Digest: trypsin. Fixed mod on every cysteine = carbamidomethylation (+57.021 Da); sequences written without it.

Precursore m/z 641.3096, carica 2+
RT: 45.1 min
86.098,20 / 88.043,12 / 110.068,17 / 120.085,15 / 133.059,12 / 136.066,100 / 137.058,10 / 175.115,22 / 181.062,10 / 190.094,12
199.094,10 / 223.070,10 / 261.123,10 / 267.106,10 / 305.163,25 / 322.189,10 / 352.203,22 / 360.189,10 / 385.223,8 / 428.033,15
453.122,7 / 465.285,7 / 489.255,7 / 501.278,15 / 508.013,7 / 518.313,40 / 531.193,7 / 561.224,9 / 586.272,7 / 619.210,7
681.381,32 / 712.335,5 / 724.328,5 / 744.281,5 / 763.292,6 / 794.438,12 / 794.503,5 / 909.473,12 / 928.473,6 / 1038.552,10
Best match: DQEDIYPVFR
Assignment confidence: 0.99
Monoisotopic mass: 1280.6037 Da
Error: +0.7 ppm
Matched intensity: 36%
Backbone bonds with an ion: 7 of 9
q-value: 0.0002
Measured neutral mass: 1280.605 Da
Peak identities:
86.098: imm(L/I)
175.115: y1
305.163: y2-NH3
322.189: y2
360.189: internal YPV
501.278: y4-NH3
518.313: y4
681.381: y5
794.438: y6
909.473: y7
1038.552: y8